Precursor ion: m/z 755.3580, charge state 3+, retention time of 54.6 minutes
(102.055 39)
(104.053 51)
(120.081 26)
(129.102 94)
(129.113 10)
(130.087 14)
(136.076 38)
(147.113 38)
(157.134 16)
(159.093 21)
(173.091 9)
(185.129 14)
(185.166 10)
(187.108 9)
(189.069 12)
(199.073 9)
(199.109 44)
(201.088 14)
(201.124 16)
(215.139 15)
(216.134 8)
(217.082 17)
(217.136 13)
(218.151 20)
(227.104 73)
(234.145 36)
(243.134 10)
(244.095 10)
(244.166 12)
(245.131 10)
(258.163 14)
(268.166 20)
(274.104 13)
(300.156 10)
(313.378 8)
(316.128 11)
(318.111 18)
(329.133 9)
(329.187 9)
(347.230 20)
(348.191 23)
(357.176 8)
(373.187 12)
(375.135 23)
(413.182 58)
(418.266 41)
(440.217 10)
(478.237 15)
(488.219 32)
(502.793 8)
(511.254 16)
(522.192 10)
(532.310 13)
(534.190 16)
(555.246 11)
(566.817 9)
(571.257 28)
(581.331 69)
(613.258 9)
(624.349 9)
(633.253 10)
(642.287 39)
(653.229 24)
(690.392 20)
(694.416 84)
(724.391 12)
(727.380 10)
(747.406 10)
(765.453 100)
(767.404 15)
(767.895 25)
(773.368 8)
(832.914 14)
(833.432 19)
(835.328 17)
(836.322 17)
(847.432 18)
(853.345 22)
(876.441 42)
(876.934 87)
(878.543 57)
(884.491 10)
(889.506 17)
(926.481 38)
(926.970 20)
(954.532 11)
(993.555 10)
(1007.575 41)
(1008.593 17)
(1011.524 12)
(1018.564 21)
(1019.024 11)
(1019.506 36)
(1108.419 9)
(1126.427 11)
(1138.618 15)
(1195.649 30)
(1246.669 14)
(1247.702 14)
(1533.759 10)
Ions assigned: 147.113 is y1, 234.145 is y2, 347.230 is y3, 418.266 is y4, 581.331 is y5, 694.416 is y6, 765.453 is y7, 878.543 is y8, 1007.575 is y9, 1138.618 is y10, 1195.649 is y11, 522.192 is b4, 653.229 is b5, 853.345 is b7, 1126.427 is b10, 129.102 is y1-H2O, 130.087 is y1-NH3, 216.134 is y2-H2O, 201.124 is y4-NH3²⁺, 835.328 is b7-H2O, 836.322 is b7-NH3, 1108.419 is b10-H2O, 274.104 is internal SEG, 318.111 is internal EGM, 348.191 is internal ALY, 375.135 is internal ENM, 102.055 is imm E, 104.053 is imm M, 136.076 is imm Y
Match: YDENMTVSEGMELALYALSK
Reliability: 99%
Not ruled out: none
Modifications: none | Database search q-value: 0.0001 | Source protein: Proteasome subunit alpha (psmA, Q6M0L9) | Location: 182-201 | Order taken from the database: Y1-N4, T6-V7, S8-E9

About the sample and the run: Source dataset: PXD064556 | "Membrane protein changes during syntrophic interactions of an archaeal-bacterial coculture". Organisms in this study: Nitratidesulfovibrio vulgaris str. Hildenborough and Methanococcus maripaludis S2. Experimental condition: treatment: monoculture; material: whole cells; medium: CCMA medium, anaerobic, 37 °C; time: stationary phase. Proteins were subjected to digestion with trypsin. MS instrument: Orbitrap Exploris 480 | fragmentation: HCD.